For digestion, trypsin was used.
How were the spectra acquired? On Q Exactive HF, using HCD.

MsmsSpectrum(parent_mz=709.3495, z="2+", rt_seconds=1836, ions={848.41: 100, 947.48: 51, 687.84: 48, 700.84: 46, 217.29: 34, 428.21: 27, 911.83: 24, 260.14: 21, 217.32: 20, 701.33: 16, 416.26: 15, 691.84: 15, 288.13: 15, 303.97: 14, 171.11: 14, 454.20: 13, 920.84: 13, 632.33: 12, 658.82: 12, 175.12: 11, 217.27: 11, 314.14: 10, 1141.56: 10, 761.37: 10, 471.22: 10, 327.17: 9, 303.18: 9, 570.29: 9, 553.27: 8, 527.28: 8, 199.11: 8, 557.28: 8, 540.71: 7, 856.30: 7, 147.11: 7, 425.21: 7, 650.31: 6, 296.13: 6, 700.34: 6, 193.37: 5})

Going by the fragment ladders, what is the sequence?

The precursor sits at m/z 709.3495 with charge 2+, so the neutral mass is 1416.684 Da.

y ladder, starting at 19.018 for water plus a proton, read from the C-terminus:
y1 175.12: +156.10 = R
y2 303.18: +128.06 = Q
y3 416.26: +113.08 = L/I
y5 632.33: +216.07 = a gap consistent with D + T, or E + S
y6 761.37: +129.04 = E
y7 848.41: +87.04 = S
y8 947.48: +99.07 = V
Last y -> MH+ (whole peptide): 470.21 = residues left unassigned

b series, reading in from the N-terminus, initial value a proton (1.007):
b2 199.11: +198.10 = a gap consistent with P + T
b3 314.14: +115.03 = D
b4 471.22: +157.08 = R(+0.98)
b5 570.29: +99.07 = V

Putting the steps together: {198.10}DR(+0.98)VSE{216.07}LQR. This is not a full sequence. L stands for leucine or isoleucine, which have the same mass.

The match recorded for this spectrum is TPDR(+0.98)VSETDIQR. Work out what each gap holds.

198.10: TP, 198.100 by calculation
216.07: TD, 216.075 by calculation
Its calculated mass is 1416.684 Da, and the precursor gives 1416.684.

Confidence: 90%
Marked peaks: y7 (848.41) | y8 (947.48) | parent-NH3^2 (700.84) | y3 (416.26) | a2 (171.11) | b4-NH3 (454.20) | y5 (632.33) | y11^2 (658.82) | y1 (175.12) | b3 (314.14) | y6 (761.37) | b4 (471.22) | y2 (303.18) | b5 (570.29) | b5-NH3 (553.27) | b2 (199.11) | y11-NH3^2 (650.31) | b3-H2O (296.13) | parent-H2O^2 (700.34)